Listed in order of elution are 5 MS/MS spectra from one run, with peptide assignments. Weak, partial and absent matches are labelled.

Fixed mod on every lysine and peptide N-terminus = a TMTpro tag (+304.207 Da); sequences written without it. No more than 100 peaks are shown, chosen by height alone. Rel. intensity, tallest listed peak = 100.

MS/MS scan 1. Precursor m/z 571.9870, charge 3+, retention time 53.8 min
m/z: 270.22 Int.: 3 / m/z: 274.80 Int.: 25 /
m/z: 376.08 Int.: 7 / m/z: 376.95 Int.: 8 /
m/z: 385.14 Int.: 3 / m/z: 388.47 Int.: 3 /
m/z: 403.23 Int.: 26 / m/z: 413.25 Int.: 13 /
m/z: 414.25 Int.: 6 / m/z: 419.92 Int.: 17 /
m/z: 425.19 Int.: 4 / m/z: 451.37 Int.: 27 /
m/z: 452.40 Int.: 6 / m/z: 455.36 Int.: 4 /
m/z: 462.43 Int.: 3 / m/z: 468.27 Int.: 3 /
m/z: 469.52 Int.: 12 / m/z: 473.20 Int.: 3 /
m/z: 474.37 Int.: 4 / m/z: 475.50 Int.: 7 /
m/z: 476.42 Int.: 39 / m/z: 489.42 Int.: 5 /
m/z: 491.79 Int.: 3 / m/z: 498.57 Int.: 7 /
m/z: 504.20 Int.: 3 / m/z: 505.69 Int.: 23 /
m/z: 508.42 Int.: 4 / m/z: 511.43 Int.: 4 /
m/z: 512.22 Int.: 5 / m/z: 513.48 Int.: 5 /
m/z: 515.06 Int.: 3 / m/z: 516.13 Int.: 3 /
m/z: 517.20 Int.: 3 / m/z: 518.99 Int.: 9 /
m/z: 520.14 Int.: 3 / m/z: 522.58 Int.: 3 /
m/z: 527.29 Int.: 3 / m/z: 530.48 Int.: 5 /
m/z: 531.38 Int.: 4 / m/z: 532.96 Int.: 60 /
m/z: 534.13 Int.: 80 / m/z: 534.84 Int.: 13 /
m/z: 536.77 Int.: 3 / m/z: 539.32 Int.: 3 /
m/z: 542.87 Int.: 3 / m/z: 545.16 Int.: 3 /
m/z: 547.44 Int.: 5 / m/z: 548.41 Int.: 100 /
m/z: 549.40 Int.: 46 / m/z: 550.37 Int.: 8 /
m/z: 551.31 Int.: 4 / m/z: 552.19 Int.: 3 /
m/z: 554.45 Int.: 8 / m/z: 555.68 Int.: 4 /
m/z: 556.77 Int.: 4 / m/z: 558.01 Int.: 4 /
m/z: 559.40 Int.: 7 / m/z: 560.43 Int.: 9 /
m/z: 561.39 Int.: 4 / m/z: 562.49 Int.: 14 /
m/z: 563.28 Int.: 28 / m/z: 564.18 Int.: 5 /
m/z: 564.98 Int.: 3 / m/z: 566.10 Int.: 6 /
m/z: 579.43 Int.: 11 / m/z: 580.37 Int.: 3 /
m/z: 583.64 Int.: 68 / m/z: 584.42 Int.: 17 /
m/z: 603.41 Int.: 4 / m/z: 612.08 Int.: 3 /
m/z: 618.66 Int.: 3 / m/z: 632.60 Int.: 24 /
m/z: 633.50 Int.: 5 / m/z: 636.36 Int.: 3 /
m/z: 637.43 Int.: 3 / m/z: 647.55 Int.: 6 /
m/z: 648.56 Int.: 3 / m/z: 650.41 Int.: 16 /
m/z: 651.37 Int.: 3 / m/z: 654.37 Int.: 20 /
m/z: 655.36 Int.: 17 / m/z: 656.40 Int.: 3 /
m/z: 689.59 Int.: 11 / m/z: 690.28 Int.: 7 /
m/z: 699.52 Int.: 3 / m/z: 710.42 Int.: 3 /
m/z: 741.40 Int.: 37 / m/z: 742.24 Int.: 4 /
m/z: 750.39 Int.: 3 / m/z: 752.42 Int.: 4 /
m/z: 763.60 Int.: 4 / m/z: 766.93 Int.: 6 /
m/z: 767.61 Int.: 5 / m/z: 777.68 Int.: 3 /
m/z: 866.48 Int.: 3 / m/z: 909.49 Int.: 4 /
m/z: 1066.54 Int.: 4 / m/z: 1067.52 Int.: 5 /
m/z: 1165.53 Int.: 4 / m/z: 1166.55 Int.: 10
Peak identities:
274.80	y2++
451.37	y1+
452.40	y1+ isotope
469.52	b5++
534.13	b6++
548.41	y2+
549.40	y2+ isotope
583.64	b7++
654.37	b3+
1066.54	b6+
1165.53	b7+
Proposed peptide: DSFPWEVPK at M+1 (85%)
Calculated monoisotopic mass: 1711.9431 Da
Share of listed intensity explained: 37%

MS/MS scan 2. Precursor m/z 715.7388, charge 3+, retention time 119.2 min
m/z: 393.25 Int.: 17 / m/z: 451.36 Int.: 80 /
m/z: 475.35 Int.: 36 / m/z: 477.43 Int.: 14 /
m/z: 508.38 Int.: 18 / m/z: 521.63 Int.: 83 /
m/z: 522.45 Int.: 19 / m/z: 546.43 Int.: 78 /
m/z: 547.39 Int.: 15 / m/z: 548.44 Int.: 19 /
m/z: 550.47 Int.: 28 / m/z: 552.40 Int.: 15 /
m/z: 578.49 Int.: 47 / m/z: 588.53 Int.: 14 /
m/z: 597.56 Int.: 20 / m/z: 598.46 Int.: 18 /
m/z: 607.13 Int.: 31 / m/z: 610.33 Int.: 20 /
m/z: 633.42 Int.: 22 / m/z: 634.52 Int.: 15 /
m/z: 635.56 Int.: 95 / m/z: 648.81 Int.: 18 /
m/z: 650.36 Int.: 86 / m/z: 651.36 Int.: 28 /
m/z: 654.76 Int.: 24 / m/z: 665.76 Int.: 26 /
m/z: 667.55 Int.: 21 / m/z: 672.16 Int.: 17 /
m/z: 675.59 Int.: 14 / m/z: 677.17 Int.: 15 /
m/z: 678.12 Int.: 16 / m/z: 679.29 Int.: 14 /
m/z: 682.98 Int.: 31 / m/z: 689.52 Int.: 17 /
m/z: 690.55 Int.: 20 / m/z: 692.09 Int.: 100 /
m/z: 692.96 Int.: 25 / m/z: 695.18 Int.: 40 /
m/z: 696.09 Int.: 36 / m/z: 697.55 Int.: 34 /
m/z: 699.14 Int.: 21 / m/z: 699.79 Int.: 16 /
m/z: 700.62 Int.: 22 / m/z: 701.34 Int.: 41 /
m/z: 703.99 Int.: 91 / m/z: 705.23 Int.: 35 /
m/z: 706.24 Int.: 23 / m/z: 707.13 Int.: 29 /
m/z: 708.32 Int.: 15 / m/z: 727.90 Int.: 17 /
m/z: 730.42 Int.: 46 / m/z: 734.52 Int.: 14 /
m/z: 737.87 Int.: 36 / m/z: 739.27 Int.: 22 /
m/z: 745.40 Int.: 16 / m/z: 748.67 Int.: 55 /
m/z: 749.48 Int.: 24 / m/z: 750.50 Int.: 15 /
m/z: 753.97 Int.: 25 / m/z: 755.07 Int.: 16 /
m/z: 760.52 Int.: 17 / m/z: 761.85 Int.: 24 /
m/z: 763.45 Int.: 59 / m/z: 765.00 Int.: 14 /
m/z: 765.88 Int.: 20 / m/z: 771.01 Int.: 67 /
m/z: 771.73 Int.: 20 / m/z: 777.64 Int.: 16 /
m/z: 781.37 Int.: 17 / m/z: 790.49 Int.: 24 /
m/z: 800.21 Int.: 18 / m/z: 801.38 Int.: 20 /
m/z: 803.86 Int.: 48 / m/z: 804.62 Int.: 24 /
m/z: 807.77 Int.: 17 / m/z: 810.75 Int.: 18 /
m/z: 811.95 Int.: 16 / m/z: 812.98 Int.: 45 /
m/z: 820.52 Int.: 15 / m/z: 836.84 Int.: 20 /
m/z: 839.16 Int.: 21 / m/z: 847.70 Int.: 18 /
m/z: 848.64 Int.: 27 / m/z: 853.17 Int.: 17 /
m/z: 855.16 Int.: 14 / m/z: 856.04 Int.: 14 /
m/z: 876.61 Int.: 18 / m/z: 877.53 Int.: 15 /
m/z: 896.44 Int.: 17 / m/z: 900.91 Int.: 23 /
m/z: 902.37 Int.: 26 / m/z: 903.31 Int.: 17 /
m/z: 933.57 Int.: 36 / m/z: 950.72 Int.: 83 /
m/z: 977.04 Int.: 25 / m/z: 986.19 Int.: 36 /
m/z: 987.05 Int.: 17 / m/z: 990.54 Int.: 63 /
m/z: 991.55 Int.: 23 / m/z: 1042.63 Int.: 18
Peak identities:
393.25	y3+
475.35	b2+
546.43	b3+
547.39	b3+ isotope
552.40	y10++
578.49	b10++
607.13	b11++
635.56	b12++
650.36	y5+
651.36	y5+ isotope
692.09	b13++
730.42	b5+
745.40	y6-H2O+
748.67	b14++
763.45	y6+
812.98	b15++
933.57	y8+
950.72	b17++
986.19	b18++
990.54	y9+
991.55	y9+ isotope
1042.63	b9+
Proposed peptide: AVAPSPSGAIGGLLEQFAR (99%)
Calculated monoisotopic mass: 2144.1914 Da
Share of listed intensity explained: 35%
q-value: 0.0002
Protein: Phosphatidylinositol-3,5-bisphosphate 3-phosphatase MTMR14 (MTMR14, Q8NCE2)

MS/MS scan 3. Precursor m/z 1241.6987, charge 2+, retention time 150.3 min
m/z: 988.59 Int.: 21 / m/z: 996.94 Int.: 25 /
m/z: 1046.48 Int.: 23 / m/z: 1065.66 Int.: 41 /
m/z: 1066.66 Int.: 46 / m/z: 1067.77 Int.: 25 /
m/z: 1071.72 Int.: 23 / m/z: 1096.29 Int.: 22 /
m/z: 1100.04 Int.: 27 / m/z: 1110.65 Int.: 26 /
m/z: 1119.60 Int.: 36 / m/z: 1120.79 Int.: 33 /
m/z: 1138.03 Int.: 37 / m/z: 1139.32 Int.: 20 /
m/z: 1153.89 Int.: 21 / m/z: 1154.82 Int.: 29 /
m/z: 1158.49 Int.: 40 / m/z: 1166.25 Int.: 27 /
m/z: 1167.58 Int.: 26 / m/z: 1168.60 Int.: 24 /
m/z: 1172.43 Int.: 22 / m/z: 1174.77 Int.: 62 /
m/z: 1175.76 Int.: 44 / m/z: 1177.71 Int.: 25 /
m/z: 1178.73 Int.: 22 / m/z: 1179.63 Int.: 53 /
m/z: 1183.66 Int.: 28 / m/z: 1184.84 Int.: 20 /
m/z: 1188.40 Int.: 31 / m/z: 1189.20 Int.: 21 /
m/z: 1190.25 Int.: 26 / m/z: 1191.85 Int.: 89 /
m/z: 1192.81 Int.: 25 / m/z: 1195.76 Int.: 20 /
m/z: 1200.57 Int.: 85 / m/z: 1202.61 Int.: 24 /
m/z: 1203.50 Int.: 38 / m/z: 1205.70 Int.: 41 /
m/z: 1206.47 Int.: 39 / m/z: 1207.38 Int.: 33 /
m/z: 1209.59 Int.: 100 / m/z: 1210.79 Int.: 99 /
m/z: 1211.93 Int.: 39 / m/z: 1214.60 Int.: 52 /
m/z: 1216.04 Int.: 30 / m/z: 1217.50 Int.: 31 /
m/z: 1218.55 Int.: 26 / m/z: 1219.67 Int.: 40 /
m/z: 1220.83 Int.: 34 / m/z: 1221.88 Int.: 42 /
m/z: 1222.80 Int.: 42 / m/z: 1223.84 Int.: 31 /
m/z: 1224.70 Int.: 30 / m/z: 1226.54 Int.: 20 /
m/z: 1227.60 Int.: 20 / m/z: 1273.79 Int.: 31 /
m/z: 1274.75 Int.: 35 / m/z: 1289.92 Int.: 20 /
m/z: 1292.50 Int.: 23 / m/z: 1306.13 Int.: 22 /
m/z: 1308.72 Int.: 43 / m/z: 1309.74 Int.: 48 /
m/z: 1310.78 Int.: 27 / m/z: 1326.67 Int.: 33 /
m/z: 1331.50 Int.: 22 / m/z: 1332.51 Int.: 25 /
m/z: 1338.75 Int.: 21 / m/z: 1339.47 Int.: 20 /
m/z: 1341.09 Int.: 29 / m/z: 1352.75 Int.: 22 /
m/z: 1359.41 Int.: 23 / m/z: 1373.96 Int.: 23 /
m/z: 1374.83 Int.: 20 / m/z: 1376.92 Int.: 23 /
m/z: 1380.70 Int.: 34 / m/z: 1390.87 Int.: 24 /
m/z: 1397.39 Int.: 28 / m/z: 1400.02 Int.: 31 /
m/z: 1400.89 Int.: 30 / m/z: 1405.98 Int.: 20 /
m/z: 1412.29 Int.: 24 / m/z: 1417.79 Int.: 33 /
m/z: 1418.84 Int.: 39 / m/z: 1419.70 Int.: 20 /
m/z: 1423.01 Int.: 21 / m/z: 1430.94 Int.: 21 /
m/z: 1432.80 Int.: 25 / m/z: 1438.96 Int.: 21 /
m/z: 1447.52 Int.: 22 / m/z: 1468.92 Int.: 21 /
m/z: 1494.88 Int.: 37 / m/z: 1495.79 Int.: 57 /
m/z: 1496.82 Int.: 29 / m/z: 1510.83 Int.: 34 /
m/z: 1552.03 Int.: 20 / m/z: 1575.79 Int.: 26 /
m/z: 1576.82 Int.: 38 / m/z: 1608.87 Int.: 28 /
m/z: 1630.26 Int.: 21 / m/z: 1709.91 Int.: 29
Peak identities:
988.59	b6+
1065.66	y9+
1174.77	b8+
1175.76	b8+ isotope
1209.59	y11+
1273.79	b9+
1308.72	y12+
1417.79	b11+
1494.88	y14+
Proposed peptide: LLNETLGEVGSPGLLFYSLR (60%)

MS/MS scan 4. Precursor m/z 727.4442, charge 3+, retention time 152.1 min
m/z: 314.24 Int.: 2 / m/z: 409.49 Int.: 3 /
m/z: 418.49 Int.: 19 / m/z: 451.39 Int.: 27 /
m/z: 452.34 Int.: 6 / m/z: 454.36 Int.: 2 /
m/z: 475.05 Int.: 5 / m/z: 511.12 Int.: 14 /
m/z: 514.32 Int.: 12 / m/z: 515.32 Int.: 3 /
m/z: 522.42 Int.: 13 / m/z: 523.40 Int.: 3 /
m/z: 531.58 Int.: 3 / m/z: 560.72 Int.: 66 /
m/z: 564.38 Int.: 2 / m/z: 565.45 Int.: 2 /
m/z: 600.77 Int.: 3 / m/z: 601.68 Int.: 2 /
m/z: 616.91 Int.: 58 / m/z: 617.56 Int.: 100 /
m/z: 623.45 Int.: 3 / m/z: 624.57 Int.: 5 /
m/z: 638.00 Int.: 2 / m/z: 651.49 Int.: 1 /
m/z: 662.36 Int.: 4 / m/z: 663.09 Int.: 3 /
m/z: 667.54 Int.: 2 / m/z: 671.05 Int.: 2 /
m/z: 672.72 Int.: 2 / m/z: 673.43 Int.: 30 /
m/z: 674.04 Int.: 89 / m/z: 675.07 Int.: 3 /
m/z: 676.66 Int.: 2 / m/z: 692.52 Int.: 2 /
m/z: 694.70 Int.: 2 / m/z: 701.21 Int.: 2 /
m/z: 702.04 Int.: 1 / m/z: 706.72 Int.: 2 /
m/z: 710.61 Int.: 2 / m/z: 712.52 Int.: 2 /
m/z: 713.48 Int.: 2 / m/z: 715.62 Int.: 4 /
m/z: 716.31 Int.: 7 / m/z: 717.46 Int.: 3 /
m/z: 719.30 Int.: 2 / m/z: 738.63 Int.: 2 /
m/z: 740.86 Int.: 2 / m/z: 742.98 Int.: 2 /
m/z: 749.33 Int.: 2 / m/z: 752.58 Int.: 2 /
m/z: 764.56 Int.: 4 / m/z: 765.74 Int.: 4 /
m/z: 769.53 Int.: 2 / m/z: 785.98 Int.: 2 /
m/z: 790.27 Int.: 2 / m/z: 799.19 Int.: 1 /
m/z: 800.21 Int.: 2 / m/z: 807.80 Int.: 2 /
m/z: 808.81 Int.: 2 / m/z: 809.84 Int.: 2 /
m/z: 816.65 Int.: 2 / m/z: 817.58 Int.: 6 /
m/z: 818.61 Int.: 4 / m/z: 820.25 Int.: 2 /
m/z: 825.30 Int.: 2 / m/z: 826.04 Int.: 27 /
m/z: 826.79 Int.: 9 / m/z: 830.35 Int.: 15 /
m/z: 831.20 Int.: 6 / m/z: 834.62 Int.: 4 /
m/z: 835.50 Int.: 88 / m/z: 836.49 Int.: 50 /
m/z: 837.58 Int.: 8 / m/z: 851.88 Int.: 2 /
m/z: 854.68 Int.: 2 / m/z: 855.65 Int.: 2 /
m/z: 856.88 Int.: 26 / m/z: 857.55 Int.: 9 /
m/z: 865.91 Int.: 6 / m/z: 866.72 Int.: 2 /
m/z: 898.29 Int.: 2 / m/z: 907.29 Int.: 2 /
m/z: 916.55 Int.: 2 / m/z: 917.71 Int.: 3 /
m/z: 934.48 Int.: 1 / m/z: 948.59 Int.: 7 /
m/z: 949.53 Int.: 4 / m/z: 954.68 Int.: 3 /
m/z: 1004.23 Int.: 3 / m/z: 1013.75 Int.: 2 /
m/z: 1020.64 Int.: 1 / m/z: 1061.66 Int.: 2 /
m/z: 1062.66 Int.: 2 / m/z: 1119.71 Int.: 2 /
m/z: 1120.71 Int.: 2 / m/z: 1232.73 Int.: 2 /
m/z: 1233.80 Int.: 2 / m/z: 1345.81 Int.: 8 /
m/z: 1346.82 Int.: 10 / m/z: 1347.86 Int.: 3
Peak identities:
418.49	y5++
451.39	y1+
452.34	y1+ isotope
511.12	b6++
522.42	y2+
531.58	y7++
560.72	b7++
616.91	b8++
623.45	y3+
673.43	b9++
817.58	y5-H2O+
830.35	b12++
835.50	y5+
836.49	y5+ isotope
856.88	b13-H2O++ or b13-NH3++
948.59	y6+
949.53	y6+ isotope
1061.66	y7+
1119.71	b7+
1232.73	b8+
1345.81	b9+
Proposed peptide: VFNELLVLLPDTAK (99%)
Calculated monoisotopic mass: 2179.3113 Da
Share of listed intensity explained: 50%
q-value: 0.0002
Protein: E3 ubiquitin-protein ligase ZNF598 (ZNF598, Q86UK7)

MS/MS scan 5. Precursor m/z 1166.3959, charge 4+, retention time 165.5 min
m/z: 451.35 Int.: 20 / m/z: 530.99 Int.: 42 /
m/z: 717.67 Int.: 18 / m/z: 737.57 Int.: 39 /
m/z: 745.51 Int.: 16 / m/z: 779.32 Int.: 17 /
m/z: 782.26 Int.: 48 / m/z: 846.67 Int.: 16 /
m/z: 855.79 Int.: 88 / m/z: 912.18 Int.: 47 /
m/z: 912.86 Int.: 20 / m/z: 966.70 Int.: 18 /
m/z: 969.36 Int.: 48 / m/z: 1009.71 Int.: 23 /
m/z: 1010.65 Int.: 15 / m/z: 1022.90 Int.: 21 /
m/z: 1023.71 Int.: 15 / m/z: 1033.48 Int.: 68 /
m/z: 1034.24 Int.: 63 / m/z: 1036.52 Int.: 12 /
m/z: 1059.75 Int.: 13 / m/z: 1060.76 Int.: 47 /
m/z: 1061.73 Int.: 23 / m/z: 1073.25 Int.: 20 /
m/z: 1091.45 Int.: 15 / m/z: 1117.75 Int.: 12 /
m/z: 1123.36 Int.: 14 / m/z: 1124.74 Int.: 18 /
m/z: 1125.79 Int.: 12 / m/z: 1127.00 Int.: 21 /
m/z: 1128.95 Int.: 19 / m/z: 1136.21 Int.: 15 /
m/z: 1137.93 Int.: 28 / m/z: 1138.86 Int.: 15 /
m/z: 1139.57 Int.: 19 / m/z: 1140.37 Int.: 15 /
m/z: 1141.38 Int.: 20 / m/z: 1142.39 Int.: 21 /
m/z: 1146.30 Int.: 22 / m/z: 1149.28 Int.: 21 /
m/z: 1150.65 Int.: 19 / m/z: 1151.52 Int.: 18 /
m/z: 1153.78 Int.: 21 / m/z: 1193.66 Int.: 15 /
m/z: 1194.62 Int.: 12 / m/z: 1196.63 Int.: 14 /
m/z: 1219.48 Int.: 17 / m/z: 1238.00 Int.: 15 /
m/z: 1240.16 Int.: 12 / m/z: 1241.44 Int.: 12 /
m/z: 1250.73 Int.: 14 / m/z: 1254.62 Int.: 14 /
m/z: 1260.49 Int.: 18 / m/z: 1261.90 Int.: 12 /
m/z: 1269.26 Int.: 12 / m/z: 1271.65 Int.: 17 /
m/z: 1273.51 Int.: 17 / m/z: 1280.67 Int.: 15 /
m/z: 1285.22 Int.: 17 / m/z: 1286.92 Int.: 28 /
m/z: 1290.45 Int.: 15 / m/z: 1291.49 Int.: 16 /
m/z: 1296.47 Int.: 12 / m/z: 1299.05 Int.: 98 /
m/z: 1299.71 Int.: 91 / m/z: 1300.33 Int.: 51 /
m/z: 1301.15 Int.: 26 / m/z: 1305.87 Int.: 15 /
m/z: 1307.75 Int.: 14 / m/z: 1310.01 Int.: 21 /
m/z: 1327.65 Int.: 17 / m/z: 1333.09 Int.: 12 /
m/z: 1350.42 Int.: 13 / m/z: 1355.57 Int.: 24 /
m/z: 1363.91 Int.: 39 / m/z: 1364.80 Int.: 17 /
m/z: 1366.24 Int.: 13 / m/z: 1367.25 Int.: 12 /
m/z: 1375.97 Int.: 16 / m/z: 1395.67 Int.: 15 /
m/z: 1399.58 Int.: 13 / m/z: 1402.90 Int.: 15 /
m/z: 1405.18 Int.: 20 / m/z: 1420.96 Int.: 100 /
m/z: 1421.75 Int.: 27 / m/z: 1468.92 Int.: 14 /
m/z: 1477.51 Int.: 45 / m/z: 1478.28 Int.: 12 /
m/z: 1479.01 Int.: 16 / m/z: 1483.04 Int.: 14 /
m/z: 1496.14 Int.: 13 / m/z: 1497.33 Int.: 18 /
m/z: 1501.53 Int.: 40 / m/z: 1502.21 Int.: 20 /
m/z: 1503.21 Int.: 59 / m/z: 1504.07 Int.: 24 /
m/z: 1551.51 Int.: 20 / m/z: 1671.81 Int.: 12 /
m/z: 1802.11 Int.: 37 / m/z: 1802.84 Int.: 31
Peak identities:
451.35	y1+
530.99	b4++
717.67	b7++
737.57	b1+
745.51	y3+
782.26	b8++
846.67	y4+
855.79	b9++
912.18	b10++
966.70	y10++
969.36	b11++
1009.71	y5+
1010.65	y5+ isotope
1033.48	b12++
1060.76	b4+
1061.73	b4+ isotope
1124.74	y6+
1125.79	y6+ isotope
1250.73	y15++
1260.49	b16++
1286.92	b6-H2O+
1299.05	y16++
1310.01	b17++
1363.91	y17++
1366.24	b18++
1420.96	y18++
1477.51	y19++
1671.81	y8+
1802.11	y24++
1802.84	y9+
Proposed peptide: KPLIPFEEFINEPLNEVLEMDKDYTFFK (99%)
Calculated monoisotopic mass: 4661.5489 Da
Share of listed intensity explained: 43%
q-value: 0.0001
Protein: Ubiquitin-protein ligase E3A (UBE3A, Q05086)

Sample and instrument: Species: Homo sapiens. The protein sample was treated with trypsin for digestion. The instrument in this experiment was Orbitrap Fusion Lumos; ions were fragmented by CID. The fragment scans are low resolution (about ±0.5 m/z).